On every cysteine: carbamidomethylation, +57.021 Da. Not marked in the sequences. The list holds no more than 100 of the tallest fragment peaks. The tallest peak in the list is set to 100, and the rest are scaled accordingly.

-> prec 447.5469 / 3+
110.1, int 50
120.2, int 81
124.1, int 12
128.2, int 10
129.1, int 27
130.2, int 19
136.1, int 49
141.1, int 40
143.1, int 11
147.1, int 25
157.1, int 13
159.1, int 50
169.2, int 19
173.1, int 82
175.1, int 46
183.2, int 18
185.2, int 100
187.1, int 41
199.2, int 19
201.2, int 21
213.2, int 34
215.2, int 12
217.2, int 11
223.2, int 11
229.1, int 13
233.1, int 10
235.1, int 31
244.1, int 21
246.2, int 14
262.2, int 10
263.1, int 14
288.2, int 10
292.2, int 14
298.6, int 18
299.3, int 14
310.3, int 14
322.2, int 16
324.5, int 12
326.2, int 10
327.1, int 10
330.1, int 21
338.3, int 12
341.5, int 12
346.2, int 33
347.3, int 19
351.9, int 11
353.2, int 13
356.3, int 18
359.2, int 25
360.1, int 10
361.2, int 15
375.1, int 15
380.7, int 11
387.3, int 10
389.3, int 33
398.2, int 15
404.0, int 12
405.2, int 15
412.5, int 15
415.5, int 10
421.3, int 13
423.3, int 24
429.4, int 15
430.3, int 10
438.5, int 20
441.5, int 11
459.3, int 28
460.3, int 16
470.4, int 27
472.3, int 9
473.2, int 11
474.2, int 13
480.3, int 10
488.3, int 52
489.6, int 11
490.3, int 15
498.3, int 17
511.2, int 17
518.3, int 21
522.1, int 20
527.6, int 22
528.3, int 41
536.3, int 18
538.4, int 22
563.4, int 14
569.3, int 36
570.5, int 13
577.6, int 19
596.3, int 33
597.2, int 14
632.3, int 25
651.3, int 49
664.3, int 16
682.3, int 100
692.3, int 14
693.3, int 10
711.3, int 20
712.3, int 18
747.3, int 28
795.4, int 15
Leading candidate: TGADFGVM(+15.99)SGGGIR, probable
Mods: oxidation on M8; Formula: C55H89N17O20S; Calculated mass: 1339.6190 Da; Error: -0.1 ppm; Measured neutral mass: 1339.619 Da; Stretches of unproven order: T1-G2, A3-M8
Ion assignments:
m/z 120.2: Imm-F
m/z 141.1: b2-H2O
m/z 159.1: b2
m/z 173.1: y3++ or b4++
m/z 175.1: y1
m/z 288.2: y2
m/z 389.3: b8-H2O++
m/z 398.2: b8++
m/z 459.3: y5
m/z 470.4: b10++
m/z 795.4: b8

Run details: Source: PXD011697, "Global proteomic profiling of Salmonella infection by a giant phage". The sample material stems from Salmonella phage SPN3US. Experimental condition: material: cells; medium: M9CA medium with glucose. Digest: trypsin. Instrument of acquisition: Orbitrap Fusion Lumos. Fragment masses are of low resolution, good to about 0.5 m/z.